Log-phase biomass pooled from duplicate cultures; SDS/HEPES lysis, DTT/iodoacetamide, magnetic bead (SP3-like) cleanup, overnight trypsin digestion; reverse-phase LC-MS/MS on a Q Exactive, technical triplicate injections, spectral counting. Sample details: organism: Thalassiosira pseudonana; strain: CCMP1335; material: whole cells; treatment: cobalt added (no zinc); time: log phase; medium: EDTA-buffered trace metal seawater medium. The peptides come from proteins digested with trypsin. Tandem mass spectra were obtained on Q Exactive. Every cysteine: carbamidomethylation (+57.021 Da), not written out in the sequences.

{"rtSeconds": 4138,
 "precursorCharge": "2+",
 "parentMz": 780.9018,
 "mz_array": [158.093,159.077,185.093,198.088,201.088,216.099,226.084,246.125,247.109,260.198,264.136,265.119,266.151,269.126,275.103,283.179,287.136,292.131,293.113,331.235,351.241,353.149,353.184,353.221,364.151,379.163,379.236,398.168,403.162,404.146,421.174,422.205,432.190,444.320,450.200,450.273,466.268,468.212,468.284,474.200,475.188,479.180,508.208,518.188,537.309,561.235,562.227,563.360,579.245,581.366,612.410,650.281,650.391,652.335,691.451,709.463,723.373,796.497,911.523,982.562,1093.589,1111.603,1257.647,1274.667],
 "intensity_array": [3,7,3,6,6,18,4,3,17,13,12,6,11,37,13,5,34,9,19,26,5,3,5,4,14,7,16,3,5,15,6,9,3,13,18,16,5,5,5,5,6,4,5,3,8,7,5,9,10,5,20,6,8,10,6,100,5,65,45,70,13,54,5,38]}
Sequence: ASQYEADSPPALALK
Confidence: 0.99
PTMs: none | Elemental formula: C69H109N17O24 | Monoisotopic mass: 1559.7831 Da | Cleavages seen: 11 of 14 | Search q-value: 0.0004 | Protein: Photosystem I reaction center subunit III (psaF, A0T0V0)
Peak labels: 159.077 is b2; 185.093 is internal SP; 198.088 is internal SQ-H2O; 201.088 is internal EA; 216.099 is internal SQ; 260.198 is y2; 264.136 is internal QY-CO; 265.119 is internal YE-CO; 266.151 is internal PPA; 269.126 is b3-H2O; 275.103 is internal YE-H2O; 287.136 is b3; 292.131 is internal QY; 293.113 is internal YE; 331.235 is y3; 353.184 is internal SPPA; 353.221 is internal PALA; 364.151 is internal YEA; 379.163 is internal SQY; 379.236 is internal PPAL; 403.162 is internal QYE-H2O; 421.174 is internal QYE; 422.205 is a4; 432.190 is b4-H2O; 444.320 is y4; 450.200 is b4; 450.273 is internal PPALA; 479.180 is internal YEAD; 508.208 is internal SQYE; 561.235 is b5-H2O; 563.360 is internal PPALAL; 579.245 is b5; 612.410 is y6; 650.281 is b6; 709.463 is y7; 796.497 is y8; 911.523 is y9; 982.562 is y10; 1093.589 is y11-H2O; 1111.603 is y11; 1257.647 is y12-NH3; 1274.667 is y12